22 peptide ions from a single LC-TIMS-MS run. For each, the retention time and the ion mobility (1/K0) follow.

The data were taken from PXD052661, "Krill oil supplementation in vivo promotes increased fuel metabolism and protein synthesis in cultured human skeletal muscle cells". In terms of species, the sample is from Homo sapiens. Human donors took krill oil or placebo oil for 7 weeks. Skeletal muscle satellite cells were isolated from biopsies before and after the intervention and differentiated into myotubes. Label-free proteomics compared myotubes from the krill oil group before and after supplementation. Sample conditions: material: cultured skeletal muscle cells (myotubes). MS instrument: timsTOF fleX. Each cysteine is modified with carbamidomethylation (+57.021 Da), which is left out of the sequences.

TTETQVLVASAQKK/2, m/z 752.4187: 13.8 min, 1/K0 0.983
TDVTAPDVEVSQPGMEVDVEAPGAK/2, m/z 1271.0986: 33.6 min, 1/K0 1.162
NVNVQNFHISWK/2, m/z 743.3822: 29.1 min, 1/K0 0.922
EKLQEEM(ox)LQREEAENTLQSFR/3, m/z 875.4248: 23.8 min, 1/K0 0.880
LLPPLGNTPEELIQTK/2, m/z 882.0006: 41.5 min, 1/K0 1.012
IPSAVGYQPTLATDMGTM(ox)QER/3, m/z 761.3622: 30.5 min, 1/K0 0.916
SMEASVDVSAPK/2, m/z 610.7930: 17.7 min, 1/K0 0.861
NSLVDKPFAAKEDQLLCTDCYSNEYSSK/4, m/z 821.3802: 29.4 min, 1/K0 0.907
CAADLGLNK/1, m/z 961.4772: 13.9 min, 1/K0 1.266
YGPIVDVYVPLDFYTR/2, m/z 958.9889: 54.3 min, 1/K0 1.054
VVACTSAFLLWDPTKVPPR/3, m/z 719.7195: 43.5 min, 1/K0 0.875
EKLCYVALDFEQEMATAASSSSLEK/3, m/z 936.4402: 47.9 min, 1/K0 0.953
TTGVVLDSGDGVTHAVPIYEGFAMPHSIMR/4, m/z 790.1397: 42.6 min, 1/K0 0.953
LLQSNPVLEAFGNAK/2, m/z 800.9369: 38.6 min, 1/K0 0.947
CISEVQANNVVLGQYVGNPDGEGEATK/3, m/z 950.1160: 32.7 min, 1/K0 0.991
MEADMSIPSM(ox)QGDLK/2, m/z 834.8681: 24.6 min, 1/K0 0.943
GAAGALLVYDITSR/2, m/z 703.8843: 36.8 min, 1/K0 0.904
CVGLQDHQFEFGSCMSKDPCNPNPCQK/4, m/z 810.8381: 25.2 min, 1/K0 0.913
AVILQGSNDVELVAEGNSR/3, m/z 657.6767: 31.0 min, 1/K0 0.858
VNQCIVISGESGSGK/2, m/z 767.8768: 16.4 min, 1/K0 0.912
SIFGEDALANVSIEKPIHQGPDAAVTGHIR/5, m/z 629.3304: 33.7 min, 1/K0 0.859
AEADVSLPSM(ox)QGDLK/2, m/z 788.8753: 21.7 min, 1/K0 0.937